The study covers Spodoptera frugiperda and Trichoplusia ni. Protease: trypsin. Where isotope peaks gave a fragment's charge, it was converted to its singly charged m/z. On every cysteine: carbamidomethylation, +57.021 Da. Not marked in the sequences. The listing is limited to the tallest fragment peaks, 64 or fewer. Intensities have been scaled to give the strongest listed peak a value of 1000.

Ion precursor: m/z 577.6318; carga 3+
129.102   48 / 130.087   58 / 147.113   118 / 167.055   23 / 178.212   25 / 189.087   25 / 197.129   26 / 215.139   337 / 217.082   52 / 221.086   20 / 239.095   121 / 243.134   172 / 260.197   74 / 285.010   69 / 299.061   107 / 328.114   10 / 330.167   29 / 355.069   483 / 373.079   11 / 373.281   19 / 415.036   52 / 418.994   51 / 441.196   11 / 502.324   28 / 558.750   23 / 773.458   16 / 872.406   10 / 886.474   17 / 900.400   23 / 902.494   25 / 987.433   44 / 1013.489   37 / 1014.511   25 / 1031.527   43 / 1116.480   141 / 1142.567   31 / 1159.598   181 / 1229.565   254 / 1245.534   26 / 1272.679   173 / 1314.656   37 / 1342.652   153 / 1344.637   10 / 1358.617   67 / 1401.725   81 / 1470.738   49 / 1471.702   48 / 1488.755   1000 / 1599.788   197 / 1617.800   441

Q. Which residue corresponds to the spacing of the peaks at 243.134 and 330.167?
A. The match is serine (S): gap 87.033, residue mass 87.032.

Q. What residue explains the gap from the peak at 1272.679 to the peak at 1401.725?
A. A gap of 129.046 fits glutamate (E), residue mass 129.043.

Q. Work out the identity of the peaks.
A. [(147.113, "y1 +K"), (260.197, "y2 +I"), (373.281, "y3 +L"), (502.324, "y4 +E"), (773.458, "y6 +RD"), (902.494, "y7 +E"), (1159.598, "y9 +QE"), (1272.679, "y10 +I"), (1401.725, "y11 +E"), (1488.755, "y12 +S"), (1617.800, "y13 +E"), (243.134, "b2 +LE"), (330.167, "b3 +S"), (1229.565, "b10"), (1358.617, "b11 +E"), (1471.702, "b12 +L"), (129.102, "y1-H2O"), (130.087, "y1-NH3"), (1014.511, "y8-NH3"), (1142.567, "y9-NH3"), (1470.738, "y12-H2O"), (1599.788, "y13-H2O"), (441.196, "b4-H2O"), (215.139, "a2"), (189.087, "int ES-CO"), (217.082, "int ES")]

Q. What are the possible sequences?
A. LESEIQEERDELIK
Confidence in the match: high, 99%
Other possibilities: none

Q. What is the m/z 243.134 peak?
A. m/z 243.134 represents b2, namely the first 2 residues (LE), charge 1+.

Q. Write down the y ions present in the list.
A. y1, y2, y3, y4, y6, y7, y9, y10, y11, y12 and y13.

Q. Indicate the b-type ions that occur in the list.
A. b2, b3, b10, b11 and b12.